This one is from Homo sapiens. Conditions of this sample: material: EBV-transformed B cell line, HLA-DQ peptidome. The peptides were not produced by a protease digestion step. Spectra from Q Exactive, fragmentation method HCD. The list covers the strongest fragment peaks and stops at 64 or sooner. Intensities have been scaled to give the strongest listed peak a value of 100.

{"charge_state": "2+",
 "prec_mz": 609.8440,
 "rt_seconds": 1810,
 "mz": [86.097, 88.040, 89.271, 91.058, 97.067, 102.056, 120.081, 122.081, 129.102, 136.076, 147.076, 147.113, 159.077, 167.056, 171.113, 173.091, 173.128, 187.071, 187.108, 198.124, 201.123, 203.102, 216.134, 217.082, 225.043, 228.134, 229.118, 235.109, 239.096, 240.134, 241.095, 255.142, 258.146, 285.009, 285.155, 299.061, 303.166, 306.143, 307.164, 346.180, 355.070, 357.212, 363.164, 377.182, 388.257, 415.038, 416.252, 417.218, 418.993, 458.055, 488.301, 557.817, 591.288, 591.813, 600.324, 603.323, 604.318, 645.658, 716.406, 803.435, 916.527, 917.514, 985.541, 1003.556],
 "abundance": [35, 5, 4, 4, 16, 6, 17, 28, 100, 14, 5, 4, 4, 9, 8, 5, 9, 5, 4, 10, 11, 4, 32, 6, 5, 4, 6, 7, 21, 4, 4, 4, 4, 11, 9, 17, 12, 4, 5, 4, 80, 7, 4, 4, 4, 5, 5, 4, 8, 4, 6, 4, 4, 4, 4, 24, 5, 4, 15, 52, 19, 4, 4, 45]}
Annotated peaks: 346.180 y4 | 417.218 y5 | 603.323 y7 | 716.406 y8 | 803.435 y9 | 916.527 y10 | 1003.556 y11 | 216.134 b2 | 303.166 b3 | 416.252 b4 | 985.541 y11-H2O | 557.817 y12-NH3²⁺ | 198.124 b2-H2O | 285.155 b3-H2O | 388.257 a4 | 240.134 internal SVA-H2O | 258.146 internal SVA | 86.097 Imm-L/I
Possible sequences:
1) SKSISISVARGGG, firm, 99%
Mods: none | Molecular formula: C50H91N17O18 | Monoisotopic mass: 1217.6728 Da | Explained intensity: 37% | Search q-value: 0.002 | Species: Homo sapiens | Measured neutral mass: 1217.673 Da